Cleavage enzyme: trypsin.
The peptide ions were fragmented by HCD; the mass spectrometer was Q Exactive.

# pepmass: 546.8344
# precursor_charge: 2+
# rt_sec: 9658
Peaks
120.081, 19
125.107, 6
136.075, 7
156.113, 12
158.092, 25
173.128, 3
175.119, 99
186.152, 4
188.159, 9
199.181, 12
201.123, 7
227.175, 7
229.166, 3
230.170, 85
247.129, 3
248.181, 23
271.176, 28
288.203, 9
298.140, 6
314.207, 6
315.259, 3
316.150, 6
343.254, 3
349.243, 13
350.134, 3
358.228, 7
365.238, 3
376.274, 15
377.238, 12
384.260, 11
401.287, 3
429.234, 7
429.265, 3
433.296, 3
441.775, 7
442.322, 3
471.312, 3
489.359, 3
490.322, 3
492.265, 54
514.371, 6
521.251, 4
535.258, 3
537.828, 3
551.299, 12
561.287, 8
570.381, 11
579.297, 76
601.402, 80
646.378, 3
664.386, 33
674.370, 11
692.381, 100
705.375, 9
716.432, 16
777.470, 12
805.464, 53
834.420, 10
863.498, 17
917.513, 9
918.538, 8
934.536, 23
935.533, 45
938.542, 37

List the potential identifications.
(tmt)-FDSLLLR, probability 99%

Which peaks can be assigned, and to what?
175.119: y_1, 288.203: y_2, 401.287: y_3, 514.371: y_4, 601.402: y_5, 716.432: y_6, 377.238: b_1, 492.265: b_2, 579.297: b_3, 692.381: b_4, 805.464: b_5, 158.092: y_1-NH3, 271.176: y_2-NH3, 384.260: y_3-NH3, 561.287: b_3-H2O, 674.370: b_4-H2O, 349.243: a_1, 551.299: a_3, 664.386: a_4, 777.470: a_5, 537.828: prec-H2O^2, 173.128: int(SL-CO), 199.181: int(LL-CO), 201.123: int(SL), 227.175: int(LL), 298.140: int(DSL-H2O), 314.207: int(SLL), 316.150: int(DSL), 429.234: int(DSLL), 120.081: F immonium, 230.170: intact tag

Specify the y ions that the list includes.
y1, y2, y3, y4, y5 and y6.

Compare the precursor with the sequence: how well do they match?
m/z (calc) = 546.8344; error = +0.1 ppm.

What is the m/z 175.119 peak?
m/z 175.119: y_1, the last residue (R), charge 1+.

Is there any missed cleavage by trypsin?
No, none.